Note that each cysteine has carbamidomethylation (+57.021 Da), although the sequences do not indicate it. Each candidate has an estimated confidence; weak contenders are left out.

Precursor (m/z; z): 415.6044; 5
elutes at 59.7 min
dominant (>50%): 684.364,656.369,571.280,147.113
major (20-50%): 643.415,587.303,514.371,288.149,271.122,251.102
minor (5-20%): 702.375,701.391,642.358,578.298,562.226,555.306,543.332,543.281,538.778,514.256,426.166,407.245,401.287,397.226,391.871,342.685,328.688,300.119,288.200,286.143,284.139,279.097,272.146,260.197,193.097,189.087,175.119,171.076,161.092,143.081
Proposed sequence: DYFLAAGYPPDHDKHTVK
Confidence: high
Competing matches: none found
PTMs: none
Elemental formula: C96H136N24O28
Calculated mass: 2072.9956 Da
Precursor mass error: -4.8 ppm
Intensity explained: 23%
Cleavages seen: 5 of 17
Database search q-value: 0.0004
Neutral mass: 2072.986 Da
Fragment matches: y1 at 147.113; y10^2+ at 587.303; a2 at 251.102; b2 at 279.097; b3 at 426.166; y9^2+ at 538.778; y10^3+ at 391.871; y10-H2O^2+ at 578.298; int(PPDHD) at 562.226

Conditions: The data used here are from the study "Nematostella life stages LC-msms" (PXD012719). The specimen is from Nematostella vectensis. Enzyme used for proteolysis: trypsin. Instrument: Q Exactive (fragmentation by HCD).